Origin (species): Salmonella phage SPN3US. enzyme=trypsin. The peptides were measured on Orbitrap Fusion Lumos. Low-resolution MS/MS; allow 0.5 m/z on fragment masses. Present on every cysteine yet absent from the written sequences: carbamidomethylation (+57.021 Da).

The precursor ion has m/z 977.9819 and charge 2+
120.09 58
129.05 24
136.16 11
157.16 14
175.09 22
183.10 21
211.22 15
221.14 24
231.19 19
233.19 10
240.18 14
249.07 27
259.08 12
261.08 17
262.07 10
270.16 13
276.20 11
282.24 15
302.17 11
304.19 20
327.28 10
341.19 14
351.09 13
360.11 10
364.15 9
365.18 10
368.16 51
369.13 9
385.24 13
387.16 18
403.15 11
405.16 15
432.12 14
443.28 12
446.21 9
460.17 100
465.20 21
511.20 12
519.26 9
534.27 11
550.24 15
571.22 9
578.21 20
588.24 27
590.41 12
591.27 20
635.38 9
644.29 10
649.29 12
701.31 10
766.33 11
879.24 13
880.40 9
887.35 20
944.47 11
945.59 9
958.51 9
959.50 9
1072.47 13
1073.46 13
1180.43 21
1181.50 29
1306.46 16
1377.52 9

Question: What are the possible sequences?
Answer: (pyro)-QQQPLASFQNEIQPSTR - 0.99

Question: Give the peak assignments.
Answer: {"Imm-F": 120.09, "y1-18": 157.16, "y1": 175.09, "b2": 240.18, "y2-17": 259.08, "y2": 276.20, "b3-17": 351.09, "b3": 368.16, "b3 M+1": 369.13, "y4": 460.17, "b4": 465.20, "a5": 550.24, "y5-17": 571.22, "b5": 578.21, "y5": 588.24, "b6": 649.29, "y6": 701.31, "y8": 944.47, "y9": 1072.47, "y11": 1306.46, "y12": 1377.52}

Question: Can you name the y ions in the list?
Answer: y1, y2, y4, y5, y6, y8, y9, y11 and y12.

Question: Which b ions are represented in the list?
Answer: b2, b3, b4, b5 and b6.

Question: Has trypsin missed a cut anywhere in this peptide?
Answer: No, none.

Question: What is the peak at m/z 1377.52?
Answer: Ion y12 is the peak at m/z 1377.52: the last 12 residues (ASFQNEIQPSTR), charge 1+.